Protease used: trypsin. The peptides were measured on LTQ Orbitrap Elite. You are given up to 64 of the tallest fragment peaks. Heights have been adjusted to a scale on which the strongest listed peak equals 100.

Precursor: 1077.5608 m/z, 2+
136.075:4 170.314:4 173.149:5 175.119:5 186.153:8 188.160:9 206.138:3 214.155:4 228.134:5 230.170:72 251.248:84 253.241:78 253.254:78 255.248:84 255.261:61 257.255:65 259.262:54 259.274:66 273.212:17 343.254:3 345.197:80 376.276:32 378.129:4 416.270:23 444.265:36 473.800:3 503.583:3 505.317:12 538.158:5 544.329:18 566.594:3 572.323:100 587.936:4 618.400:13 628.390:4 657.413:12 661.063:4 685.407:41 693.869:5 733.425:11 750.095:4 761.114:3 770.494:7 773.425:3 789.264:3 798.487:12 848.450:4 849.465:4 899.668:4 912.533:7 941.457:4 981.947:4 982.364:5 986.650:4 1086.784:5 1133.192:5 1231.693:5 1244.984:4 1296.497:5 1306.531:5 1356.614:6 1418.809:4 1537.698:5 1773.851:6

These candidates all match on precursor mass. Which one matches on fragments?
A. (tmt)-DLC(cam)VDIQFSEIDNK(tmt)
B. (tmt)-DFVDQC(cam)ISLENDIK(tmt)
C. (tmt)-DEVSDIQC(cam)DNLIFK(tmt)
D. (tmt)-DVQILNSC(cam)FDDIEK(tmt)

Option D, (tmt)-DVQILNSC(cam)FDDIEK(tmt). A count of matched b and y ions gives 2 for A, 2 for B, 2 for C and 12 for D.

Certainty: confident, 99%
Fragment matches: 572.323: b3 | 345.197: b1 | 230.170: cleaved tag | 685.407: b4 | 444.265: b2 | 376.276: y1 | 416.270: a2 | 544.329: a3 | 618.400: y3 | 505.317: y2 | 798.487: b5 | 657.413: a4 | 733.425: y4 | 770.494: a5 | 912.533: b6 | 1356.614: y9 | 538.158: C(cam)FDD internal | 378.129: FDD internal | 848.450: y5